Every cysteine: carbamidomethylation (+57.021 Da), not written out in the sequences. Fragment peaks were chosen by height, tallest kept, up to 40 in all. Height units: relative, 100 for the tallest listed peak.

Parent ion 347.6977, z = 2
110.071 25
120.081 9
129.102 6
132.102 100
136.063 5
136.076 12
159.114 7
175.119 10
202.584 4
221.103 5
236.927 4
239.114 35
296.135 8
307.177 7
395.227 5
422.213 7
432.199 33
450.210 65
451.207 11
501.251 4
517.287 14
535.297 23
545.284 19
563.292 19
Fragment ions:
132.102 → y1+
239.114 → b2+
296.135 → b3+
450.210 → b5+
563.292 → b6+
221.103 → b2-H2O+
432.199 → b5-H2O+
545.284 → b6-H2O+
422.213 → a5+
535.297 → a6+
110.071 → H immonium
Assignment: HTGPGIL - likely, 80% / HTGPGLL - long shot, 15%
Precursor neutral mass: 693.381 Da

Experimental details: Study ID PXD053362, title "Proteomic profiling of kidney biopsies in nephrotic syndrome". The material is from Homo sapiens. Sample details: material: laser-microdissected kidney biopsy tissue (FFPE); clinical group: idiopathic nephrotic syndrome. Protein digestion was performed with trypsin. The mass spectrometer used was Orbitrap Exploris 480, with HCD as the fragmentation method.